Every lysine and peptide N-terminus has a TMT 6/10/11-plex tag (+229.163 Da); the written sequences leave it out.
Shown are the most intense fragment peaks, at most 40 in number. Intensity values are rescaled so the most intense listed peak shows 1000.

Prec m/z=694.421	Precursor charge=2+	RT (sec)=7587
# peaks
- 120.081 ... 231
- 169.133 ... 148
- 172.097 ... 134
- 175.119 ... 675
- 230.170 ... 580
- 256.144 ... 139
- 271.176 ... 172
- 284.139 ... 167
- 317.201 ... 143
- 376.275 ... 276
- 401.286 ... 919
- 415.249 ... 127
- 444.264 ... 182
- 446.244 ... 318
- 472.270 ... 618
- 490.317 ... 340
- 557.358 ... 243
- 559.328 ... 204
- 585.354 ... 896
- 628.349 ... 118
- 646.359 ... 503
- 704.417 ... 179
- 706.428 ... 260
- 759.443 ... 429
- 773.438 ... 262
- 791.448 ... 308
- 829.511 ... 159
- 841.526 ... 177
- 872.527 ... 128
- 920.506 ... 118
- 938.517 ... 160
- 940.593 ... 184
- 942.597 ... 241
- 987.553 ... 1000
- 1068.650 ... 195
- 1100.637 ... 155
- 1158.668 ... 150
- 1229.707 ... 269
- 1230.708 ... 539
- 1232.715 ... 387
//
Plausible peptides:
- SELSIIDLLR [secure]
Molecular formula: C59[13C]4H111N14[15N]O19
Monoisotopic mass: 1386.8285 Da
Bonds covered: 9 of 9
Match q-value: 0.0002
Residues whose order the peaks leave open: none
Peak annotations: 175.119 = y1+, 230.170 = whole tag, 271.176 = y2-NH3+, 317.201 = b1+, 401.286 = y3+, 446.244 = b2+, 559.328 = b3+, 628.349 = b4-H2O+, 646.359 = b4+, 759.443 = b5+, 829.511 = y7+, 872.527 = b6+, 942.597 = y8+, 987.553 = b7+, 1100.637 = b8+

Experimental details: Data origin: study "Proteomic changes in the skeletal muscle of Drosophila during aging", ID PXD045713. Sample organism: Drosophila melanogaster. The digestion used trypsin. Spectra were recorded on Orbitrap Fusion using HCD fragmentation.